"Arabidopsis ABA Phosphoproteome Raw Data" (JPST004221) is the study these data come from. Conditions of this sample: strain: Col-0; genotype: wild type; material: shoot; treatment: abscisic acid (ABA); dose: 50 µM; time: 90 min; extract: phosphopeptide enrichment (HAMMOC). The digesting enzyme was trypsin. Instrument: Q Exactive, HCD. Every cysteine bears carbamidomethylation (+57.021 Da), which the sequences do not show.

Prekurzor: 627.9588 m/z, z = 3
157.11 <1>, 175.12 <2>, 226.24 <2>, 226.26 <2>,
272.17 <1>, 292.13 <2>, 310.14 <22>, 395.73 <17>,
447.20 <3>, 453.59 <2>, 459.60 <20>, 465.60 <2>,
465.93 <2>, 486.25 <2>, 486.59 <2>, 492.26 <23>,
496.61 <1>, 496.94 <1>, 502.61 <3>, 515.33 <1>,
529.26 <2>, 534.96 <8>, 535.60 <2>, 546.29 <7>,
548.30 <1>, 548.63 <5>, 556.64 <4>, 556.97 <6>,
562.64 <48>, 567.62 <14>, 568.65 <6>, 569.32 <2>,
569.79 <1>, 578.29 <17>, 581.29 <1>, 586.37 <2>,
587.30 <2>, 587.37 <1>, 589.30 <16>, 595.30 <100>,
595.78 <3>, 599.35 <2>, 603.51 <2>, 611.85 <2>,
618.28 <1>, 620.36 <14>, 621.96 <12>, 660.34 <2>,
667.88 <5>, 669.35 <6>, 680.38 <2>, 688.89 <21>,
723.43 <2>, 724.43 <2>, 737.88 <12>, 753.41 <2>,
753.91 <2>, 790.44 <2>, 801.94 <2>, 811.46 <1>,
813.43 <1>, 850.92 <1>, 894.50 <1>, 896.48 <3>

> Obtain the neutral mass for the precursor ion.
A neutral mass of 1880.855 Da follows from (m/z − 1.00728) × 3.

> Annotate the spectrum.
[(157.11, "y1-H2O"), (175.12, "y1"), (272.17, "y2"), (310.14, "b3-H3PO4"), (395.73, "y6++"), (447.20, "b4-H3PO4"), (492.26, "y11+++"), (567.62, "y13+++"), (595.30, "prec-H3PO4+++"), (620.36, "y10-H3PO4++"), (621.96, "prec-H2O+++"), (660.34, "y10-H2O++"), (669.35, "y10++"), (688.89, "y11-H3PO4++"), (737.88, "y11++"), (753.41, "y12-H3PO4++"), (753.91, "y12-H3PO4++ M+1"), (790.44, "y6"), (801.94, "y13-H3PO4++"), (813.43, "b7-H3PO4"), (850.92, "y13++")]

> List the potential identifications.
{"T(ph)PEHPLRT(ph)PQHRPR": "99%"}